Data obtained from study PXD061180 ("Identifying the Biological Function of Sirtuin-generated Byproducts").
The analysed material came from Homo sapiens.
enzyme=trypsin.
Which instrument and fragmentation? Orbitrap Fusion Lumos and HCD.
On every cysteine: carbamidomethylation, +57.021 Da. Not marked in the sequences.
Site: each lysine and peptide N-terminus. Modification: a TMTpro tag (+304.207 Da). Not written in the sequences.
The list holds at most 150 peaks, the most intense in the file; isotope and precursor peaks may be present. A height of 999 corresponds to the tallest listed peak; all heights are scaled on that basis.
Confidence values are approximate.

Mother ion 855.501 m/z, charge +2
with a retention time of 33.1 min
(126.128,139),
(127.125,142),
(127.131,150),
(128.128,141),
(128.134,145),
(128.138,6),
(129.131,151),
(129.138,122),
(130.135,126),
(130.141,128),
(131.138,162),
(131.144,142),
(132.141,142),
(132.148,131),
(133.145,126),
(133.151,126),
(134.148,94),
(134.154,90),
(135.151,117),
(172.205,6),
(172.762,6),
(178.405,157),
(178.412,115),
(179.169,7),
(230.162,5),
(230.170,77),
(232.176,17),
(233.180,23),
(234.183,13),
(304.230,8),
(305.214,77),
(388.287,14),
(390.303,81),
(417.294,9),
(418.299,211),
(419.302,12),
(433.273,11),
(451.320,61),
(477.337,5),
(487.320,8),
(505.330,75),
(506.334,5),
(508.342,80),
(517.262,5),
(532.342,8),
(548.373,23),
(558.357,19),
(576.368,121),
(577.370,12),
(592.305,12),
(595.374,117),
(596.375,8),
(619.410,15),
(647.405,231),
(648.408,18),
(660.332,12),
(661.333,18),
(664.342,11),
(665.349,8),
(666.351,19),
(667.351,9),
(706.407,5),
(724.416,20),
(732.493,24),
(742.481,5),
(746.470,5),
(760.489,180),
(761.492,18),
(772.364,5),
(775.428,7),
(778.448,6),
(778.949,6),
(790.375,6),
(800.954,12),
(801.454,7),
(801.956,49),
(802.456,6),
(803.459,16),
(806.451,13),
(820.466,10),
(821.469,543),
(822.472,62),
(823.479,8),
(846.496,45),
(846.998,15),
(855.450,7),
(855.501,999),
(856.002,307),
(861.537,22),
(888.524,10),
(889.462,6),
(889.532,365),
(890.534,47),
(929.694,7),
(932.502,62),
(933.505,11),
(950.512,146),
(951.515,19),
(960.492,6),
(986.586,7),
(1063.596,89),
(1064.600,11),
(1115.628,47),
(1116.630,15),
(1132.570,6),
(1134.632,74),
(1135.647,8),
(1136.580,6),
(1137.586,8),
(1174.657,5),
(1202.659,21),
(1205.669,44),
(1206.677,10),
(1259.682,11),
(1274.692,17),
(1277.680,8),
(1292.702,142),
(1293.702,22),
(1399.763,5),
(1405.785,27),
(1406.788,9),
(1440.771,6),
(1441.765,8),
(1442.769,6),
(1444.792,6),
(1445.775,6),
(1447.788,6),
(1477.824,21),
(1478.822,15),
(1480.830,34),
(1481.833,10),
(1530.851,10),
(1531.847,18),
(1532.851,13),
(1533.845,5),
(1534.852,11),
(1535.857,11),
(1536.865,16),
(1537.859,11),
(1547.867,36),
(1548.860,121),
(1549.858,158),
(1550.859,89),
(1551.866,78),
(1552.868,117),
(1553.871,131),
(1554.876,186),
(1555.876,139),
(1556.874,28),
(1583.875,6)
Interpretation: ISAAIEPESGK (almost certain, 99%)
Modifications: only the fixed ones | Molecular formula: C63[13C]14H130N14[15N]4O24 | Calculated monoisotopic mass: 1708.9856 Da | Share of listed intensity explained: 77% | Backbone bonds with an ion: 10 of 10 | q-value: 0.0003 | From protein: Splicing regulatory glutamine/lysine-rich protein 1 (SREK1, Q8WXA9) | Position in protein: 173-183 | Order not shown by the fragments: none
Peak assignments:
* 126.128 = reporter
* 127.125 = reporter
* 127.131 = reporter
* 128.128 = reporter
* 128.134 = reporter
* 128.138 = reporter
* 129.131 = reporter
* 129.138 = reporter
* 130.135 = reporter
* 130.141 = reporter
* 131.138 = reporter
* 131.144 = reporter
* 132.141 = reporter
* 132.148 = reporter
* 133.145 = reporter
* 133.151 = reporter
* 134.148 = reporter
* 134.154 = reporter
* 135.151 = reporter
* 305.214 = tag ion
* 390.303 = a1
* 418.299 = b1
* 419.302 = b1 M+1
* 451.320 = y1
* 477.337 = a2
* 487.320 = b2-H2O
* 505.330 = b2
* 506.334 = b2 M+1
* 508.342 = y2
* 548.373 = a3
* 558.357 = b3-H2O
* 576.368 = b3
* 577.370 = b3 M+1
* 595.374 = y3
* 596.375 = y3 M+1
* 619.410 = a4
* 647.405 = b4
* 648.408 = b4 M+1
* 706.407 = y4-H2O
* 724.416 = y4
* 732.493 = a5
* 742.481 = b5-H2O
* 760.489 = b5
* 761.492 = b5 M+1
* 803.459 = y5-H2O
* 821.469 = y5
* 822.472 = y5 M+1
* 823.479 = y5 M+2
* 846.496 = parent-H2O^2
* 846.998 = parent-H2O^2 M+1
* 855.501 = parent^2
* 856.002 = parent^2 M+1
* 861.537 = a6
* 889.532 = b6
* 890.534 = b6 M+1
* 932.502 = y6-H2O
* 933.505 = y6-H2O M+1
* 950.512 = y6
* 951.515 = y6 M+1
* 986.586 = b7
* 1063.596 = y7
* 1064.600 = y7 M+1
* 1115.628 = b8
* 1116.630 = b8 M+1
* 1134.632 = y8
* 1174.657 = a9
* 1202.659 = b9
* 1205.669 = y9
* 1206.677 = y9 M+1
* 1259.682 = b10
* 1274.692 = y10-H2O
* 1292.702 = y10
* 1293.702 = y10 M+1